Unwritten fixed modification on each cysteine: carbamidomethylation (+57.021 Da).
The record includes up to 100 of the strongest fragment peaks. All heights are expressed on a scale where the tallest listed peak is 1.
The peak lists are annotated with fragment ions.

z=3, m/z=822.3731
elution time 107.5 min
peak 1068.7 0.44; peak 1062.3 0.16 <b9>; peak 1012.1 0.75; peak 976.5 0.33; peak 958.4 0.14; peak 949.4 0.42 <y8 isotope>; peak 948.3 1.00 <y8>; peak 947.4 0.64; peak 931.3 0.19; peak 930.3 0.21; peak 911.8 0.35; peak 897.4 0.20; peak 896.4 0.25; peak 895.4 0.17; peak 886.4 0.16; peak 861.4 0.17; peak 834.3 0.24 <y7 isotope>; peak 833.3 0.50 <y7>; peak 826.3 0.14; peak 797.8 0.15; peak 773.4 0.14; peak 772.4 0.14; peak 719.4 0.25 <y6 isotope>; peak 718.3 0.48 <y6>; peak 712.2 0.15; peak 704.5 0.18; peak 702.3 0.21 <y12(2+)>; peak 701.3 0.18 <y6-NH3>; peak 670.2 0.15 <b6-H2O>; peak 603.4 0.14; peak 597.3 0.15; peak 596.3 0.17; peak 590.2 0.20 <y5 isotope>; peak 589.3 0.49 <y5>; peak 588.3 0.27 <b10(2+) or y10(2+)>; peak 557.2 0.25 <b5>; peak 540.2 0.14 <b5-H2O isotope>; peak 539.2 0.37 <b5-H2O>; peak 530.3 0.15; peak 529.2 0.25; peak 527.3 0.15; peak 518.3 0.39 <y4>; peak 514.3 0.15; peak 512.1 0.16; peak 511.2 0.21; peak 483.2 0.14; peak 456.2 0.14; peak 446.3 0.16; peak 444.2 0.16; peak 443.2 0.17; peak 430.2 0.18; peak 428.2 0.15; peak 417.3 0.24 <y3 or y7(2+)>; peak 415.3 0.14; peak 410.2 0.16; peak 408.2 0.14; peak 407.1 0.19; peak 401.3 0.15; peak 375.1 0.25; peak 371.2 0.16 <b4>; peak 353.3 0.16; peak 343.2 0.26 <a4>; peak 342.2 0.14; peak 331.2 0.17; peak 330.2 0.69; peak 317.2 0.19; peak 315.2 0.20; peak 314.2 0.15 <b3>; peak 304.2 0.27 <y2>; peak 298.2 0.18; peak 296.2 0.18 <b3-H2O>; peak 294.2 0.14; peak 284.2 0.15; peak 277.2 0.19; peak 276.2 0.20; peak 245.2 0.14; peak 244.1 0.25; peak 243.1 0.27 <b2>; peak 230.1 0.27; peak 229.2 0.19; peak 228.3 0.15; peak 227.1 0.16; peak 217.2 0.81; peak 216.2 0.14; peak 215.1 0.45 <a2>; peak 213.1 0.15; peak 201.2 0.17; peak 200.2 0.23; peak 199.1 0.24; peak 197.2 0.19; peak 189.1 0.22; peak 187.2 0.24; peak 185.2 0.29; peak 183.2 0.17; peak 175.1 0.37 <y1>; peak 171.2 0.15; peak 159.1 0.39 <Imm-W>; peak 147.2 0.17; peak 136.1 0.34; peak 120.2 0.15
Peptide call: ELAGWMCDVLDNIN[Deamidated]DEATIER (confidence 60%); else ELAGWMCDVLDN[Deamidated]INDEATIER (confidence 30%)
The doubt is over which residue is modified.
Precursor neutral mass: 2464.097 Da

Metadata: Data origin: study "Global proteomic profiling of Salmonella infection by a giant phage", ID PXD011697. Sample species: Salmonella phage SPN3US. Sample conditions: material: cells; medium: M9CA medium with glucose. The enzyme used for digestion was trypsin. Note that the instrument was Orbitrap Fusion Lumos. MS2 resolution: low (0.5 m/z tolerance).